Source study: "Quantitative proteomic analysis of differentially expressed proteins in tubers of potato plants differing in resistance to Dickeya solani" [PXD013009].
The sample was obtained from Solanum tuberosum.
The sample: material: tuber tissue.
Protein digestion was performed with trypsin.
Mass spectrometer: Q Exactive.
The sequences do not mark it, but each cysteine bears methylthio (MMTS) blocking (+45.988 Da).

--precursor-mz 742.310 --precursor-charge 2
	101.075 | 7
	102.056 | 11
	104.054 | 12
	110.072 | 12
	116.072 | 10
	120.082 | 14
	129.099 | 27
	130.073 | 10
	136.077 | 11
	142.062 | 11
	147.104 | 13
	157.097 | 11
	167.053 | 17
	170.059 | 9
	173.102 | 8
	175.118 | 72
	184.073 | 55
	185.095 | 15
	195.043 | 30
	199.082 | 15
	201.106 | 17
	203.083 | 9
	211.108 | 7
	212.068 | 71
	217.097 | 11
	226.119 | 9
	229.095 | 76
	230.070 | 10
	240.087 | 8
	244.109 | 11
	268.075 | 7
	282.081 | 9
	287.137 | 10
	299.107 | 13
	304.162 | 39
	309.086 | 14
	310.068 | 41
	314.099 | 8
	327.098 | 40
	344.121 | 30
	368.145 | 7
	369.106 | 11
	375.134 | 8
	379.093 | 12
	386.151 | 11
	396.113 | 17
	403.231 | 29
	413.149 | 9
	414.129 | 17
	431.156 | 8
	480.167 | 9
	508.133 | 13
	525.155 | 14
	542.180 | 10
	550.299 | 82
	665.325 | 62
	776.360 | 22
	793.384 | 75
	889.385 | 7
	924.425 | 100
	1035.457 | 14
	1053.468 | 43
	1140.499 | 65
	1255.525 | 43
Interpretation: NNDSEMQDFVER (confidence 99%)
Chemical formula: C59H90N18O25S
Theoretical neutral mass: 1482.6045 Da
Bonds covered: 10 of 11
Observed mass: 1482.605 Da
What each peak is: 102.056 (E immonium), 104.054 (M immonium), 120.082 (F immonium), 175.118 (y1), 212.068 (b2-17), 229.095 (b2), 287.137 (y2-17), 304.162 (y2), 327.098 (b3-17), 344.121 (b3), 375.134 (int(MQD)), 403.231 (y3), 414.129 (b4-17), 431.156 (b4), 542.180 (b5-18), 550.299 (y4), 665.325 (y5), 776.360 (y6-17), 793.384 (y6), 924.425 (y7), 1035.457 (y8-18), 1053.468 (y8), 1140.499 (y9), 1255.525 (y10)